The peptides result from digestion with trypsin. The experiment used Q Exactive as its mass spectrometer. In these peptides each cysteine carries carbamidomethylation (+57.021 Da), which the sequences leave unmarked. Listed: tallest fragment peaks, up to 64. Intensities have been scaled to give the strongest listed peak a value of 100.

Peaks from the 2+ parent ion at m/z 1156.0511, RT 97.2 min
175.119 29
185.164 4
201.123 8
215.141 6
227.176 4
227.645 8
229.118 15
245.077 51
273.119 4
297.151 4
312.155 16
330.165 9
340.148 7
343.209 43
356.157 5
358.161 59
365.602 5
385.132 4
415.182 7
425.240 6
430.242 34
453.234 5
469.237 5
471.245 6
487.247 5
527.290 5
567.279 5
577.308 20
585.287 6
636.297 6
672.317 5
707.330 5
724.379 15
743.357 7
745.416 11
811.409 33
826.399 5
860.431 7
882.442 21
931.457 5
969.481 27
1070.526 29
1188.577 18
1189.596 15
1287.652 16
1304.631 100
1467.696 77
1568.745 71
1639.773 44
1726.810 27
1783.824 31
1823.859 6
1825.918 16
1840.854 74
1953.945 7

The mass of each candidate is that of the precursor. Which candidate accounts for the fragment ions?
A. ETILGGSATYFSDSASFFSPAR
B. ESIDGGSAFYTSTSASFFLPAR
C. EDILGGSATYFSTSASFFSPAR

Answer: C, EDILGGSATYFSTSASFFSPAR.

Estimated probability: 99%
Identified fragments: 175.119 = y_1 +R; 343.209 = y_3 +PA; 430.242 = y_4 +S; 577.308 = y_5 +F; 724.379 = y_6 +F; 811.409 = y_7 +S; 882.442 = y_8 +A; 969.481 = y_9 +S; 1070.526 = y_10 +T; 1304.631 = y_12 +FS; 1467.696 = y_13 +Y; 1568.745 = y_14 +T; 1639.773 = y_15 +A; 1726.810 = y_16 +S; 1783.824 = y_17 +G; 1840.854 = y_18 +G; 1953.945 = y_19 +L; 245.077 = b_2 +ED; 358.161 = b_3 +I; 471.245 = b_4 +L; 585.287 = b_6 +GG; 672.317 = b_7 +S; 743.357 = b_8 +A; 340.148 = b_3-H2O; 453.234 = b_4-H2O; 567.279 = b_6-H2O; 826.399 = b_9-H2O; 330.165 = a_3; 201.123 = int. DI-CO; 227.176 = int. IL; 229.118 = int. DI; 273.119 = int. GGSA